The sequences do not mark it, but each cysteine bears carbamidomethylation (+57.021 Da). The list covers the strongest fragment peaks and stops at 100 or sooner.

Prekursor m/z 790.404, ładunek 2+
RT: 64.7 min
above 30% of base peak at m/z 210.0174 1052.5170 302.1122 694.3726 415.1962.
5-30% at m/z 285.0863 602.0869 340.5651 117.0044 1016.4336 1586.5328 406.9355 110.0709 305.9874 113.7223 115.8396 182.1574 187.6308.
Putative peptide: WDLISAEAPSLYSK, 90%
Modified residues: none
Molecular formula: C73H110N16O23
Matched intensity: 45%
Bonds covered: 4 of 13
From protein: Uncharacterized protein LOC116290940 isoform X2 (LOC116290940, A0A6P8HMQ2)
Residues: 373-386
Termini: one end was not made by the enzyme
Order not fixed by the main ion series: W1-D2, S5-A8, P9-K14
Labelled peaks: 1052.5170 y10, 302.1122 b2, 694.3726 y6, 415.1962 b3

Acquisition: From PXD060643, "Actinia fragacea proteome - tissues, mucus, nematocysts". The analysed material came from Actinia fragacea. The sample: extract: SDT buffer protein extract, trypsin digest. Proteins were subjected to digestion with trypsin. Recorded on Q Exactive HF.